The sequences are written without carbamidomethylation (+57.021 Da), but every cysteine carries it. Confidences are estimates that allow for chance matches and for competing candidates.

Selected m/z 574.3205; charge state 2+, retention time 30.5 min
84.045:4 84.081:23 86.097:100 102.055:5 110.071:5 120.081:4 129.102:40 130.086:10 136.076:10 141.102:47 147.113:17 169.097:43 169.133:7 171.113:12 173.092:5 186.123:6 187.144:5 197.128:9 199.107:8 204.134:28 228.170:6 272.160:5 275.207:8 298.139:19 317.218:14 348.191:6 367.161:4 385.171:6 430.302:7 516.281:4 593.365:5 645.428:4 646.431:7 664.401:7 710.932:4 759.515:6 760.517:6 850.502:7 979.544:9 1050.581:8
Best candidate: PAESVAYLIGK
How sure: near certain, 99%
Other candidates: none close
Formula: C53H86N12O16; Calculated monoisotopic mass: 1146.6285 Da; Matched intensity: 82%; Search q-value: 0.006; Taxon: Roseburia intestinalis; Neutral mass: 1146.626 Da; Order taken from the database: none
Peak identities:
84.045 4 E-18 immonium
84.081 23 K-17 immonium
86.097 100 L/I immonium
102.055 5 E immonium
110.071 5 ?
120.081 4 ?
129.102 40 y1-18
130.086 10 y1-17
136.076 10 Y immonium
141.102 47 a2
147.113 17 y1
169.097 43 b2
169.133 7 ?
171.113 12 internal VA
173.092 5 ?
186.123 6 y2-18
187.144 5 ?
197.128 9 ?
199.107 8 ?
204.134 28 y2
228.170 6 ?
272.160 5 ?
275.207 8 ?
298.139 19 b3
317.218 14 y3
348.191 6 internal AYL
367.161 4 b4-18
385.171 6 b4
430.302 7 y4
516.281 4 ?
593.365 5 y5
645.428 4 ?
646.431 7 ?
664.401 7 y6
710.932 4 ?
759.515 6 ?
760.517 6 ?
850.502 7 y8
979.544 9 y9
1050.581 8 y10

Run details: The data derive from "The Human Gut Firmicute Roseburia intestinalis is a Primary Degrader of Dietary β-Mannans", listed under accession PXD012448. Organism of origin: Roseburia intestinalis L1-82. Sample conditions: strain: L1-82; genome: PRJNA30005; medium: YCFA with 0.5% glucose; time: mid-exponential phase. Proteins were proteolysed with trypsin. How were the spectra acquired? On Q Exactive, using HCD.